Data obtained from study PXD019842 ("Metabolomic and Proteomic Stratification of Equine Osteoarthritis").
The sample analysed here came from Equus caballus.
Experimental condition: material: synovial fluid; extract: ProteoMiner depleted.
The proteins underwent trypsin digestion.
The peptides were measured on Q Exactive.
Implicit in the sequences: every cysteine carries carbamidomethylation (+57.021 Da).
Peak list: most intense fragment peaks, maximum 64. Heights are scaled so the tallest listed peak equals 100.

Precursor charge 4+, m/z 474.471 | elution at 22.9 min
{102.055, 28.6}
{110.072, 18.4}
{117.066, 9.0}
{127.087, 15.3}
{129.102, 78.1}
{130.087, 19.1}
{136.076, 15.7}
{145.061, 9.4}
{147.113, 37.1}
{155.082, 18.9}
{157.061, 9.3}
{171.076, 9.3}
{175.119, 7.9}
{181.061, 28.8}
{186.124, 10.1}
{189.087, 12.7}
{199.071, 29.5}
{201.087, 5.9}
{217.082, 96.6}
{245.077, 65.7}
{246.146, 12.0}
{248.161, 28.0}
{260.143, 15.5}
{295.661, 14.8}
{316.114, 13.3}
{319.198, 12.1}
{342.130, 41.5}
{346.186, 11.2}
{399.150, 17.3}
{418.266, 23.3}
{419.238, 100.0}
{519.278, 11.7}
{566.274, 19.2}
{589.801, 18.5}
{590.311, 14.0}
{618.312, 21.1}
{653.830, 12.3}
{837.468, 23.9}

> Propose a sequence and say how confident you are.
  DEAGSEAGPEDPRGAHATK, confident

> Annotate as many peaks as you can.
imm(E) 102.055; imm(H) 110.072; int GS-CO 117.066; int GP-CO 127.087; y1-H2O 129.102; y1-NH3 130.087; int GS 145.061; y1 147.113; int GP 155.082; int EA 201.087; a2 217.082; b2 245.077; y2 248.161; b3 316.114; y3 319.198; int PED 342.130; int GPED 399.150; y8 2+ 419.238; int PRGAH 519.278; y11 2+ 589.801; y12 2+ 618.312; y13 2+ 653.830; y8 837.468